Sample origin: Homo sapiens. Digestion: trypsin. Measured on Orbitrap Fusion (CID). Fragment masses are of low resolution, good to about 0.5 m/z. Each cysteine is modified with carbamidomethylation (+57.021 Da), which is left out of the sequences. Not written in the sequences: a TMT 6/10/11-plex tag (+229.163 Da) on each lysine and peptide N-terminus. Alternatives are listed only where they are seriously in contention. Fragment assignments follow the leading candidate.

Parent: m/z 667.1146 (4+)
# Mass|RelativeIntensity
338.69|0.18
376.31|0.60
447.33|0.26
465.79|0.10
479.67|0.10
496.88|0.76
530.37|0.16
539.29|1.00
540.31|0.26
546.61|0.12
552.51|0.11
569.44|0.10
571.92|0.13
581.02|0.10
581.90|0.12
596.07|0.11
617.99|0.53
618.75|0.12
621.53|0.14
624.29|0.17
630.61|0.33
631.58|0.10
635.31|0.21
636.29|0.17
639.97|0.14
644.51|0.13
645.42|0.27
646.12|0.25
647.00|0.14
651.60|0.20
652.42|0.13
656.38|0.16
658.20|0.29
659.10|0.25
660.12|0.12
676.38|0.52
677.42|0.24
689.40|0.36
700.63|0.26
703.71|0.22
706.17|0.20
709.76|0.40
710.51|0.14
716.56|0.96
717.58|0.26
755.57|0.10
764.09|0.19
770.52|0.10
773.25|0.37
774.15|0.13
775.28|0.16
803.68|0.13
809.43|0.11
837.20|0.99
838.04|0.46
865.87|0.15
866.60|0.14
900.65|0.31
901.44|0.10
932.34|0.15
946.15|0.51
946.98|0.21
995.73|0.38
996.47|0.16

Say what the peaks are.
539.29 y2, 716.56 b9 2+, 376.31 y1, 617.99 y8 2+, 676.38 y3, 946.15 b13 2+, 709.76 b15 3+, 995.73 b14 2+, 773.25 b10 2+, 630.61 b7 2+, 540.31 y2 isotope, 677.42 y3 isotope, 530.37 b5 2+ or y12-H2O 3+, 775.28 y4, 865.87 b12 2+, 581.02 b6 2+

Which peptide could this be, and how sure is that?
KQGWTTVGDLEGCVHYK (0.99)